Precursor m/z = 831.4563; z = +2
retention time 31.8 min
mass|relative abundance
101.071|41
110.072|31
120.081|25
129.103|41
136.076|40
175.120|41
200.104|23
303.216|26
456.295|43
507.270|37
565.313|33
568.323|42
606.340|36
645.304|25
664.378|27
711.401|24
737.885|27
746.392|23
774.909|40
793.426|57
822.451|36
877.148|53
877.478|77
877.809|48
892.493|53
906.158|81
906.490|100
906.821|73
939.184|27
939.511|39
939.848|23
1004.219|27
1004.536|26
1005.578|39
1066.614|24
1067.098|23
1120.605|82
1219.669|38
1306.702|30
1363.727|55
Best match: IGQGSVDLVEVFDRK 0.99
Molecular formula: C73H120N20O24
Theoretical neutral mass: 1660.8784 Da
Error: +11.8 ppm
Observed mass: 1660.898 Da
Stretches of unproven order: F12-D13, R14-K15
Labelled peaks: immonium Q 101.071, immonium F 120.081, y1-H2O 129.103, y2 303.216, y4 565.313, y5 664.378, y13-NH3++ 737.885, y13++ 746.392, y14++ 774.909, y6 793.426, p-H2O++ 822.451, y7 892.493, y8 1005.578, y9 1120.605, y10 1219.669, y11 1306.702, y12 1363.727

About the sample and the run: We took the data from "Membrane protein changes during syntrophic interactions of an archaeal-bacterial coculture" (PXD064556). Species listed for the study: Nitratidesulfovibrio vulgaris str. Hildenborough and Methanococcus maripaludis S2. Experimental condition: material: whole cells; medium: CCMA medium, anaerobic, 37 °C; time: stationary phase. Proteins were proteolysed with trypsin. The instrument was Orbitrap Exploris 480, and the fragmentation method was HCD.